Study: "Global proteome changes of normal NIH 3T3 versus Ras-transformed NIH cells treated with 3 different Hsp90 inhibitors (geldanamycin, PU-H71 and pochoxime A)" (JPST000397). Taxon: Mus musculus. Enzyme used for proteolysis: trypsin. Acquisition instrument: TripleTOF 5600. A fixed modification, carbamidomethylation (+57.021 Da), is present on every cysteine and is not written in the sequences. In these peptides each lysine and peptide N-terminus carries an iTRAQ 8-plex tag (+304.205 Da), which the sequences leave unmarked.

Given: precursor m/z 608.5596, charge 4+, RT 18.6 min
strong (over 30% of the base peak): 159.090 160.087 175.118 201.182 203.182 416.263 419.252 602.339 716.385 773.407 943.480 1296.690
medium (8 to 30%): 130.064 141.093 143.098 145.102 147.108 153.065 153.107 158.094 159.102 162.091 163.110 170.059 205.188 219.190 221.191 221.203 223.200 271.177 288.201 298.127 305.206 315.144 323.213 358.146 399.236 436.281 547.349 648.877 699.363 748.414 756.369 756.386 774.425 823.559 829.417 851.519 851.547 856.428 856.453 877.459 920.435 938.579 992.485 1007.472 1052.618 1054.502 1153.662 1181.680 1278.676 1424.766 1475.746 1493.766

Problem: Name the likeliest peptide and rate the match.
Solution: NKSNEDQSM(ox)GNWQIR
Confidence: 0.99
Lower-ranked matches: none close

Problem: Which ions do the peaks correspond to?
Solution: 175.118 y1+, 288.201 y2+, 416.263 y3+, 602.339 y4+, 716.385 y5+, 773.407 y6+, 920.435 y7+, 1007.472 y8+, 419.252 b1+, 851.547 b2+, 938.579 b3+, 1052.618 b4+, 1181.680 b5+, 1296.690 b6+, 1424.766 b7+, 756.386 b8++, 158.094 y1-NH3+, 271.177 y2-NH3+, 399.236 y3-NH3+, 699.363 y5-NH3+, 756.369 y6-NH3+, 1278.676 b6-H2O+, 1493.766 b8-H2O+, 823.559 a2+, 315.144 int WQ, 358.146 int GNW, 159.090 Imm-W

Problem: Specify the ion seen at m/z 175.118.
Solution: m/z 175.118 is y1+: the last residue (R), charge 1+.

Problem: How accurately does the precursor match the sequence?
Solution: Calculation gives m/z 608.5616, hence an error of -3.2 ppm.